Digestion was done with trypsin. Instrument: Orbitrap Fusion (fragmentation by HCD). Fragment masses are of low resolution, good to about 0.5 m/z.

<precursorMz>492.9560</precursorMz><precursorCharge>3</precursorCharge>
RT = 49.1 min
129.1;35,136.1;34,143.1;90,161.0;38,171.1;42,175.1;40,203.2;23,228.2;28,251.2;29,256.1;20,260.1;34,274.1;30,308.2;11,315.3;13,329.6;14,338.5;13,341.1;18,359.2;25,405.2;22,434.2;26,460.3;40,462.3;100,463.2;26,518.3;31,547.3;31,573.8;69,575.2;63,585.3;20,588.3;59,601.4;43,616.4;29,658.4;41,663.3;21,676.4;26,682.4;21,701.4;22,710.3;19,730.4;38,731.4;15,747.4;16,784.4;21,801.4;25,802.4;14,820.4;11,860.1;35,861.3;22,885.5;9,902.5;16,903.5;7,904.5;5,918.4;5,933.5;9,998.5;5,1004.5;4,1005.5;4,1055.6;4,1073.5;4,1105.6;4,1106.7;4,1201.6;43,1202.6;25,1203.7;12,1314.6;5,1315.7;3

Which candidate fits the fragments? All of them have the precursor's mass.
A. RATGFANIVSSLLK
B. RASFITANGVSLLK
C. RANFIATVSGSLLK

B
b and y ions with a match: 7 for A, 15 for B and 4 for C.

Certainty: very strong, 99%
Ions assigned:
mz,ion
260.1,y2
460.3,y4
616.4,y6
730.4,y7
801.4,y8
902.5,y9
228.2,b2
315.3,b3
462.3,b4
575.2,b5
676.4,b6
747.4,b7
918.4,b9
885.5,y9-NH3
998.5,y10-NH3
658.4,b6-H2O
434.2,a4
547.3,a5
129.1,a1 or y1-H2O
463.2,b4 iso1
731.4,y7 iso1
802.4,y8 iso1
903.5,y9 iso1